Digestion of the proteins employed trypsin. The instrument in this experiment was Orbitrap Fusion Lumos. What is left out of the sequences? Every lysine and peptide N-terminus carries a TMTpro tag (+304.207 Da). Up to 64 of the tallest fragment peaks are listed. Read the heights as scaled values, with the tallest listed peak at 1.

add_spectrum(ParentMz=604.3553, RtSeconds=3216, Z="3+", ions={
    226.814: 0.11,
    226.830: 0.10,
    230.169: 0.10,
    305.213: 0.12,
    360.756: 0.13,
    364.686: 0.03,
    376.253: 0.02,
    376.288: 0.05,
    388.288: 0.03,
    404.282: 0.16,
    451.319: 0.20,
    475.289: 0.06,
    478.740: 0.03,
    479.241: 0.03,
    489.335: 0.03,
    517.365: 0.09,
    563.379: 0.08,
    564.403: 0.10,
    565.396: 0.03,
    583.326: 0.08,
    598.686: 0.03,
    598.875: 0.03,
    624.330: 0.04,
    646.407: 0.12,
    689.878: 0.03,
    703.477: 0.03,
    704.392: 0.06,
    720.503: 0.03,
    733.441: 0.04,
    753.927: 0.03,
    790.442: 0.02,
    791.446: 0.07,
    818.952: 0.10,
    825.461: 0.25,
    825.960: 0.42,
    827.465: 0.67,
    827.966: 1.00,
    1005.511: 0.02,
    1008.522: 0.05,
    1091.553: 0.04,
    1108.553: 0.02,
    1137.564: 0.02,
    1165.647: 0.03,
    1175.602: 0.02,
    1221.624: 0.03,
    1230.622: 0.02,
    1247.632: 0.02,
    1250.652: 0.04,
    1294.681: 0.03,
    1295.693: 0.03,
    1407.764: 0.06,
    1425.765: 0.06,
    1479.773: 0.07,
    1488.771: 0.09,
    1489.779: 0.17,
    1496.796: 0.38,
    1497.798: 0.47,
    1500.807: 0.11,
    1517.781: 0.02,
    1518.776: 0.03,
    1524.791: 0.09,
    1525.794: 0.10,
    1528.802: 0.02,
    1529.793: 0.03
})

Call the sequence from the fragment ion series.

The precursor has m/z 604.3553 and charge 3+, which gives a neutral mass of 1810.044 Da.

y series, reading in from the C-terminus, initial value water plus a proton (19.018):
y1 451.319: +432.301 = K(+304.21)
y2 564.403: +113.084 = L/I
y3 720.503: +156.100 = R
y? 1165.647: +445.144 = a gap, left open
y? 1294.681: +129.034 = E
y? 1407.764: +113.083 = L/I
Last y ion to MH+: 403.29 = V with the terminal +304.21

With a proton (1.007) as the starting point, the b ladder from the N-terminus reads:
b1 404.282: +403.275 = V with the terminal +304.21
b2 517.365: +113.083 = L/I
b3 646.407: +129.042 = E
b4 733.441: +87.034 = S
b? 1091.553: +358.112 = a gap, left open
Difference between MH+ less water and the last b ion: 701.49 = a gap, left open

Combined: VLES[gap 358.112]RLK. These steps give only the mass of each gap. Each L may be isoleucine.

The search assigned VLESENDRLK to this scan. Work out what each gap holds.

358.112 = END (calculated 358.112)
Total: 1810.045 Da calculated, 1810.044 Da from the precursor.

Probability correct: 99%
Matched peaks:
451.319	y1
404.282	b1
360.756	y3 2+
646.407	b3
305.213	intact tag
564.403	y2
517.365	b2
583.326	y7 2+
475.289	y5 2+
704.392	y9 2+
1407.764	y9
376.288	a1
624.330	b8 2+
1091.553	b7
733.441	b4
1295.693	y8 isotope
1294.681	y8
1165.647	y7
720.503	y3
703.477	y3-NH3
1230.622	b8-NH3